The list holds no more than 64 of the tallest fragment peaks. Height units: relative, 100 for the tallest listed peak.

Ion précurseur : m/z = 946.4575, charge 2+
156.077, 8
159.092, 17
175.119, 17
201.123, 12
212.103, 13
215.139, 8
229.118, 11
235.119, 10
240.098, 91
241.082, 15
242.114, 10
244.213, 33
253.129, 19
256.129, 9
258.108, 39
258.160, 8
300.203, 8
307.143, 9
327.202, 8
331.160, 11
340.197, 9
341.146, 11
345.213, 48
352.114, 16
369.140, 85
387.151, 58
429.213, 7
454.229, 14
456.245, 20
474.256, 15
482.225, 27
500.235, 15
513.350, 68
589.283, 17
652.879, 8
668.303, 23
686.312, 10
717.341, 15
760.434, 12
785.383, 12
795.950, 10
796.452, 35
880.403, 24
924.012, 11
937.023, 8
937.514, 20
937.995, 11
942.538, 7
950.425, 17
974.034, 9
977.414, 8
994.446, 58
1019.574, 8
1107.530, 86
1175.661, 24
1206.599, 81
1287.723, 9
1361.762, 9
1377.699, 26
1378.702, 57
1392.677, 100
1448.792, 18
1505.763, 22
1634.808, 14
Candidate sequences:
1) EQEIWVINYQDEPTK 0.99
Modified residues: none | Molecular formula: C85H126N20O29 | Theoretical neutral mass: 1890.9000 Da | Bond coverage: 11 of 14
Fragment assignments:
* 159.092 = immonium W
* 240.098 = b2-H2O
* 241.082 = b2-NH3
* 258.108 = b2
* 327.202 = y3-H2O
* 345.213 = y3
* 369.140 = b3-H2O
* 387.151 = b3
* 429.213 = int. EIW
* 456.245 = y4-H2O
* 474.256 = y4
* 482.225 = b4-H2O
* 500.235 = b4
* 589.283 = y5
* 668.303 = b5-H2O
* 686.312 = b5
* 717.341 = y6
* 785.383 = b6
* 880.403 = y7
* 977.414 = y8-NH3
* 994.446 = y8
* 1107.530 = y9
* 1206.599 = y10
* 1392.677 = y11
* 1505.763 = y12
* 1634.808 = y13

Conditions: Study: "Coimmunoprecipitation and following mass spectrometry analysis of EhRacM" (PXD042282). Sample: Entamoeba histolytica HM-1:IMSS. Digestion enzyme: trypsin. Spectra were acquired on Orbitrap Fusion Lumos.